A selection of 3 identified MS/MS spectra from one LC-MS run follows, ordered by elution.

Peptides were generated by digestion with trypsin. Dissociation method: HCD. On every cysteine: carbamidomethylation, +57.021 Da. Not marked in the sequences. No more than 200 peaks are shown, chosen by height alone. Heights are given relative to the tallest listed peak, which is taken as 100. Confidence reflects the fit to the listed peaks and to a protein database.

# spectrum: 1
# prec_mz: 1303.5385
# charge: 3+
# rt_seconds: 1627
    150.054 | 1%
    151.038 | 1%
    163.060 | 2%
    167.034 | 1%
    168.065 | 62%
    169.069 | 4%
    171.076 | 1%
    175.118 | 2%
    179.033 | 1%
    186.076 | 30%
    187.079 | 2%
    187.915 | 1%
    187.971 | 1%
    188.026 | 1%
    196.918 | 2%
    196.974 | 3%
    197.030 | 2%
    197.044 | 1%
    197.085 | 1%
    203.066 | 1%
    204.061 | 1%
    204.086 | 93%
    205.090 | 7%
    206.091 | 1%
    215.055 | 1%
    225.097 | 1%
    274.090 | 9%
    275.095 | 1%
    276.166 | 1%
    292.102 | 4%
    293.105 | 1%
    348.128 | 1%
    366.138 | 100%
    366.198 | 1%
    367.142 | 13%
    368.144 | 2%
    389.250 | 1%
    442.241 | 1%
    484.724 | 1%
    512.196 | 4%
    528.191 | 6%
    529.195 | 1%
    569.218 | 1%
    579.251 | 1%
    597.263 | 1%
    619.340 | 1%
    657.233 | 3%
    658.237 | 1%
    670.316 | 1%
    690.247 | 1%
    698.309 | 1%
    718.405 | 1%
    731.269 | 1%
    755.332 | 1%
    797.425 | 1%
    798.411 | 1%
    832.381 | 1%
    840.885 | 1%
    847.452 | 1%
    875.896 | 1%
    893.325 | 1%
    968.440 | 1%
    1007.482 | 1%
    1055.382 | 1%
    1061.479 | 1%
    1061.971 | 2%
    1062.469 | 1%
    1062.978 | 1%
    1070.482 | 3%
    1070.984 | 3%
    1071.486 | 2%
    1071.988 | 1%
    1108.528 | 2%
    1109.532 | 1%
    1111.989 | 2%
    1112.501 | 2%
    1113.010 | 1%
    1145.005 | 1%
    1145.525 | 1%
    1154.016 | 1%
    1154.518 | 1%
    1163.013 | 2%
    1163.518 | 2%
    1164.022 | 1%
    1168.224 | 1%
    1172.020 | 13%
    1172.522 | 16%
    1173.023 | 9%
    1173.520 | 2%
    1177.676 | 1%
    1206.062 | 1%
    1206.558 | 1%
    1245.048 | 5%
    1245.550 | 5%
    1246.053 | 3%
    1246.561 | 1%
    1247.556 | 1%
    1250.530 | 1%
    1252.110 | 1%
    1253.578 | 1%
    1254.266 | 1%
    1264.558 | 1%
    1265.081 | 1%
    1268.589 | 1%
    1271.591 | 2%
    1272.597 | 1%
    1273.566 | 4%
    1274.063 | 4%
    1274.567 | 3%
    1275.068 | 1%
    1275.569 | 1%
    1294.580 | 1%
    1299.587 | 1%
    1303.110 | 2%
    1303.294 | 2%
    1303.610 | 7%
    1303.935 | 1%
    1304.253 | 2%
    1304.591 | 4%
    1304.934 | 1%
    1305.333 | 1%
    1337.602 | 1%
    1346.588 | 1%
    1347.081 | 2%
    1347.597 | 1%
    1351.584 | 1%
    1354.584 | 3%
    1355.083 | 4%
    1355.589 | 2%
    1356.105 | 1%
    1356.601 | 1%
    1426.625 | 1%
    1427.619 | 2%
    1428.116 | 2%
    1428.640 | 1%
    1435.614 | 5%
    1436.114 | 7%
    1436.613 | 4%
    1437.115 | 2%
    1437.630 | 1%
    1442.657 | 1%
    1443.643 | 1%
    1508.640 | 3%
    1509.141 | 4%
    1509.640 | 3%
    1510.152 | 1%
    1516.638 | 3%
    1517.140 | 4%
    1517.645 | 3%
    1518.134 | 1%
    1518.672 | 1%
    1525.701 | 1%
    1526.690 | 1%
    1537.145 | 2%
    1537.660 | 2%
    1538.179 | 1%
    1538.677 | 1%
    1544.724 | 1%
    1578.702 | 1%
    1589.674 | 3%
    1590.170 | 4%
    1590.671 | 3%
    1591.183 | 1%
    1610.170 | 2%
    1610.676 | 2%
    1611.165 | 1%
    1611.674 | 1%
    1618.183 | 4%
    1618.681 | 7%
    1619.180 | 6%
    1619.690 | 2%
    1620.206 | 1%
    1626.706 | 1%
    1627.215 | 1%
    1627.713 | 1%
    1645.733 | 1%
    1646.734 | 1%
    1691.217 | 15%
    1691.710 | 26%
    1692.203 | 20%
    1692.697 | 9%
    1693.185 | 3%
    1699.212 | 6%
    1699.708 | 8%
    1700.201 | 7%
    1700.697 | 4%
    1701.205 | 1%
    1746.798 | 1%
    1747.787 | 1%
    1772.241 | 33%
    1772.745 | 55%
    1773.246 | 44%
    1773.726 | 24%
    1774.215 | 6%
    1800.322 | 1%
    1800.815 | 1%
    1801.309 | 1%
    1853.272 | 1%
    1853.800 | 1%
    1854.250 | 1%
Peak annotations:
mz,ion
175.12,y1
389.25,y3
619.34,y5
718.41,y6
1007.48,y8
1108.53,y9
1271.59,y10
698.31,b7
579.25,b6-18
670.32,a7
168.07,ox HexNAc-2H2O
186.08,ox HexNAc-H2O
204.09,ox HexNAc
366.14,ox HexHexNAc
512.20,ox HexHexNAcFuc
528.19,ox Hex2HexNAc
1070.48,Y0^2
1172.02,Y1^2
1245.05,Y1+Fuc^2
1273.57,Y2^2
1346.59,Y2+Fuc^2
1354.58,Y3^2
1435.61,Y4^2
1516.64,Y5^2
225.10,internal-SH
169.07,ox HexNAc-2H2O isotope
187.08,ox HexNAc-H2O isotope
205.09,ox HexNAc isotope
206.09,ox HexNAc 2nd isotope
367.14,ox HexHexNAc isotope
368.14,ox HexHexNAc 2nd isotope
529.20,ox Hex2HexNAc isotope
1070.98,Y0^2 isotope
1071.49,Y0^2 2nd isotope
1071.99,Y0^2 3rd isotope
1109.53,y9 isotope
1172.52,Y1^2 isotope
1173.02,Y1^2 2nd isotope
1173.52,Y1^2 3rd isotope
1245.55,Y1+Fuc^2 isotope
1246.05,Y1+Fuc^2 2nd isotope
1246.56,Y1+Fuc^2 3rd isotope
1272.60,y10 isotope
1274.06,Y2^2 isotope
1274.57,Y2^2 2nd isotope
1275.07,Y2^2 3rd isotope
1347.08,Y2+Fuc^2 isotope
1355.08,Y3^2 isotope
1355.59,Y3^2 2nd isotope
1436.11,Y4^2 isotope
1436.61,Y4^2 2nd isotope
1437.12,Y4^2 3rd isotope
1517.14,Y5^2 isotope
1517.65,Y5^2 2nd isotope
1518.13,Y5^2 3rd isotope
Peptide call: SDAVSHTGNYTCEVTELTR plus an N-glycan near 1769 Da; its composition is open
Estimated confidence: high, 90%
Other candidates: nothing close

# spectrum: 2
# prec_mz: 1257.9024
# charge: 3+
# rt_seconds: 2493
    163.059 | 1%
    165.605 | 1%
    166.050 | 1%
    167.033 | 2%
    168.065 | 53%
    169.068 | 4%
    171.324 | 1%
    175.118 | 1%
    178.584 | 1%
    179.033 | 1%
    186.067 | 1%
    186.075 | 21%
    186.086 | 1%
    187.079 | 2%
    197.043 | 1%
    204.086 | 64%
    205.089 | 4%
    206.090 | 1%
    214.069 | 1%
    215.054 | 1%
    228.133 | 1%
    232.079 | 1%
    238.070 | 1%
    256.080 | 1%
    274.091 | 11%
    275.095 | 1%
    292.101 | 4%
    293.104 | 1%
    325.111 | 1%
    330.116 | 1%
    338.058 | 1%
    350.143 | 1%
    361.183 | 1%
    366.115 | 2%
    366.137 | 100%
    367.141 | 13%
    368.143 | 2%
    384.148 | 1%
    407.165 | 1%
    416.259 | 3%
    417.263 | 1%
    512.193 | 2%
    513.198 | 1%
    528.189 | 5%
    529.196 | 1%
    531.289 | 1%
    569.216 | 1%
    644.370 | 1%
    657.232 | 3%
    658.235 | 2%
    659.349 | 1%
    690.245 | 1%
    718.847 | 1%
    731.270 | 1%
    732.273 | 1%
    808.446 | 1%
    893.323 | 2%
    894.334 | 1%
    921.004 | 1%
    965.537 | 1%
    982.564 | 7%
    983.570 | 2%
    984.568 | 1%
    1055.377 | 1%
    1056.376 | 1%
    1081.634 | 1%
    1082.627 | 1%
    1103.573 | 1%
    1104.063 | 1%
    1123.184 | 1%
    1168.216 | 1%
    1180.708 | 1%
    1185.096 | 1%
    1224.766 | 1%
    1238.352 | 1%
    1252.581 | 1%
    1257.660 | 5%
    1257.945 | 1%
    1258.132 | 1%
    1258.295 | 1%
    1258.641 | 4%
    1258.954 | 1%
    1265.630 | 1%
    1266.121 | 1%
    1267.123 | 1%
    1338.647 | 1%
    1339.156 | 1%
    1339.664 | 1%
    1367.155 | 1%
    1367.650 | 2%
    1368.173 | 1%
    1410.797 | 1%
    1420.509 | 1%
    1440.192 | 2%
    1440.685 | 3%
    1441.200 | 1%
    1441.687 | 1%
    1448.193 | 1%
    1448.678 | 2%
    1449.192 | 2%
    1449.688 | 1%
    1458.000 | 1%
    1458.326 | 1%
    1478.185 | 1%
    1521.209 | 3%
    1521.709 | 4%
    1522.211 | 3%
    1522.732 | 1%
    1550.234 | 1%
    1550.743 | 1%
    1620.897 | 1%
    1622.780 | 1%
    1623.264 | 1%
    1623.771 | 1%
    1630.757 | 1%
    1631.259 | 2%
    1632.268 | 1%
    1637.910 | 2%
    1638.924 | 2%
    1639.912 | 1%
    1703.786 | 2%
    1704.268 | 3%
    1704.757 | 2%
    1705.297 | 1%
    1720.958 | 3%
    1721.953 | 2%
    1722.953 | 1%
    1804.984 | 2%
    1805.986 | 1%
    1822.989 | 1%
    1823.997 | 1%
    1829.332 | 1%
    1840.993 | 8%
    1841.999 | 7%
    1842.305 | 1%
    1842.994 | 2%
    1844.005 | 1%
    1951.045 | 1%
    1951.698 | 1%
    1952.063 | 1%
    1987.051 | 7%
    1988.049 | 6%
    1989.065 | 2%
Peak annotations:
mz,ion
175.12,y1
416.26,y3
982.56,y8
1180.71,y10
168.07,ox HexNAc-2H2O
186.08,ox HexNAc-H2O
204.09,ox HexNAc
366.14,ox HexHexNAc
512.19,ox HexHexNAcFuc
528.19,ox Hex2HexNAc
1637.91,Y0
1840.99,Y1
1987.05,Y1+Fuc
169.07,ox HexNAc-2H2O isotope
187.08,ox HexNAc-H2O isotope
205.09,ox HexNAc isotope
367.14,ox HexHexNAc isotope
368.14,ox HexHexNAc 2nd isotope
417.26,y3 isotope
513.20,ox HexHexNAcFuc isotope
529.20,ox Hex2HexNAc isotope
983.57,y8 isotope
984.57,y8 2nd isotope
1638.92,Y0 isotope
1842.00,Y1 isotope
1842.99,Y1 2nd isotope
1844.01,Y1 3rd isotope
1988.05,Y1+Fuc isotope
1989.07,Y1+Fuc 2nd isotope
Peptide call: NLTEVVPQLLDQLR, glycosylated (about 2134 Da of glycan, composition uncertain)
Estimated confidence: high, 90%
Other candidates: nothing close

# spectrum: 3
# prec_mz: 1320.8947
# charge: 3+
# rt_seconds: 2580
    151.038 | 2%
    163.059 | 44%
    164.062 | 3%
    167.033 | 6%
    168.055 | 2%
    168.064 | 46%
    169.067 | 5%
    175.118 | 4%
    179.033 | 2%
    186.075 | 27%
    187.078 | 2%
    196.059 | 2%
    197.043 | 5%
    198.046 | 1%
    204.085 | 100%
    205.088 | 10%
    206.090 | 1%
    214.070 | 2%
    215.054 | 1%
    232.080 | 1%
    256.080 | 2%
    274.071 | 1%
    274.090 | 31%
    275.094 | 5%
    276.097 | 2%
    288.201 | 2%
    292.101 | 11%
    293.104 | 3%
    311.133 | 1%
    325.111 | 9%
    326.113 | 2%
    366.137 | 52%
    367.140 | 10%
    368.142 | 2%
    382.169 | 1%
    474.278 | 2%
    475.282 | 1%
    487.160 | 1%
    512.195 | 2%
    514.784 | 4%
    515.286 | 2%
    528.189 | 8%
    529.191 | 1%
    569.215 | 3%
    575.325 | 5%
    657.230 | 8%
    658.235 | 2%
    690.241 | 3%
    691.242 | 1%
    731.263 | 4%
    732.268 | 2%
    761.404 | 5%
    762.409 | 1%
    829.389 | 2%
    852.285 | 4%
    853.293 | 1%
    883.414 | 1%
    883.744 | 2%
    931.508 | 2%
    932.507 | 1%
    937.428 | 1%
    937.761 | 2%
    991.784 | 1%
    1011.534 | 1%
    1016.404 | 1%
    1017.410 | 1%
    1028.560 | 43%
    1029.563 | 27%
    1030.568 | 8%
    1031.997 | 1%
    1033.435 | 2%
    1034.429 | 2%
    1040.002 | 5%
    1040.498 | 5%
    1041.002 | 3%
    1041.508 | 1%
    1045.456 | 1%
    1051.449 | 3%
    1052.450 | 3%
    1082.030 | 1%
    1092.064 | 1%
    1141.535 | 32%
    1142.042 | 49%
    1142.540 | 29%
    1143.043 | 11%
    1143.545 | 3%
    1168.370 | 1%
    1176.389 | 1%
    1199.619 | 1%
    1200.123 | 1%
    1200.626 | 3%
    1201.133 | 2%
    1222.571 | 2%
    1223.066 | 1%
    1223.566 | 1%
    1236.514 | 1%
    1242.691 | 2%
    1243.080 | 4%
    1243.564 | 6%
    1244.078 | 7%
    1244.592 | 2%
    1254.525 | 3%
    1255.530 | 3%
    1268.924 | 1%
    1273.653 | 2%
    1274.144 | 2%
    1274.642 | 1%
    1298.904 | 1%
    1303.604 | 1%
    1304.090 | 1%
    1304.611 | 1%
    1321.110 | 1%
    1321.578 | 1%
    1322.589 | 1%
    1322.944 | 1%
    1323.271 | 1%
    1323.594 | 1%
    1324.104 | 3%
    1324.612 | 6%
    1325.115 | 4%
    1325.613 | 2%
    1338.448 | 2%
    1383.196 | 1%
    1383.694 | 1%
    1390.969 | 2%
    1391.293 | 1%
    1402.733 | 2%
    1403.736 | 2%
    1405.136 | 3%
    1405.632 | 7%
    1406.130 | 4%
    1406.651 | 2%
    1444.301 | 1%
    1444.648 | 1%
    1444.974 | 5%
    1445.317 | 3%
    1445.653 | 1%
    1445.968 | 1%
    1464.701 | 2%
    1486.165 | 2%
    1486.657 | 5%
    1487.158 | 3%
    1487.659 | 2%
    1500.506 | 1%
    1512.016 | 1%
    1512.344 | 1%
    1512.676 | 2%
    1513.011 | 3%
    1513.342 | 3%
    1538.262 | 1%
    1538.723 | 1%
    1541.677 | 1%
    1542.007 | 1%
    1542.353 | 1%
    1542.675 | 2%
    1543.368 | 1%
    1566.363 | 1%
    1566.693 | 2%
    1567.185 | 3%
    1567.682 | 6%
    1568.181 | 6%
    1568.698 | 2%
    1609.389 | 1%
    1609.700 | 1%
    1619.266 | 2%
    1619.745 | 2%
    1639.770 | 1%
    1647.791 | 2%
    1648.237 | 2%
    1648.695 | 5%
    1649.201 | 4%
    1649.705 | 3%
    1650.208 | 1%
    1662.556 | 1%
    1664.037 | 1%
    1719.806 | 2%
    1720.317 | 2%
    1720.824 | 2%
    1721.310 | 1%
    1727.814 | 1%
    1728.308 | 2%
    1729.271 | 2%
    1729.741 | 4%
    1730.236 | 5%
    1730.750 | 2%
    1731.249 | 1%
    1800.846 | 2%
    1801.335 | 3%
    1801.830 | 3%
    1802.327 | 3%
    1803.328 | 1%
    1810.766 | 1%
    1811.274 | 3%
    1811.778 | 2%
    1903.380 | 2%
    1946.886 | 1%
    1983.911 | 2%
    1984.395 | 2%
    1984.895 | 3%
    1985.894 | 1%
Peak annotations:
mz,ion
175.12,y1
288.20,y2
474.28,y3
575.33,y4
761.40,y5
931.51,y7
1028.56,y8
514.78,y8^2
1242.69,y10
1051.45,b10
1011.53,y8-17
1033.44,b10-18
1486.66,b14-18
168.06,ox HexNAc-2H2O
186.08,ox HexNAc-H2O
204.09,ox HexNAc
274.09,ox NeuAc-H2O
292.10,ox NeuAc
366.14,ox HexHexNAc
512.20,ox HexHexNAcFuc
528.19,ox Hex2HexNAc
657.23,ox HexHexNAcNeuAc
1040.00,Y0^2
1141.54,Y1^2
1243.08,Y2^2
1324.10,Y3^2
1405.14,Y4^2
1486.17,Y5^2
169.07,ox HexNAc-2H2O isotope
187.08,ox HexNAc-H2O isotope
205.09,ox HexNAc isotope
206.09,ox HexNAc 2nd isotope
275.09,ox NeuAc-H2O isotope
276.10,ox NeuAc-H2O 2nd isotope
293.10,ox NeuAc isotope
367.14,ox HexHexNAc isotope
368.14,ox HexHexNAc 2nd isotope
475.28,y3 isotope
515.29,y8^2 isotope
529.19,ox Hex2HexNAc isotope
658.24,ox HexHexNAcNeuAc isotope
762.41,y5 isotope
932.51,y7 isotope
1029.56,y8 isotope
1030.57,y8 2nd isotope
1040.50,Y0^2 isotope
1041.00,Y0^2 2nd isotope
1041.51,Y0^2 3rd isotope
1052.45,b10 isotope
1142.04,Y1^2 isotope
1142.54,Y1^2 2nd isotope
1143.04,Y1^2 3rd isotope
1324.61,Y3^2 isotope
1325.12,Y3^2 2nd isotope
1325.61,Y3^2 3rd isotope
1405.63,Y4^2 isotope
1406.13,Y4^2 2nd isotope
1487.66,b14-18 isotope
Peptide call: TGYSGPNCTIPGLWTWLR carrying about 1882 Da of N-glycan of unsettled composition
Estimated confidence: high, 90%
Other candidates: nothing close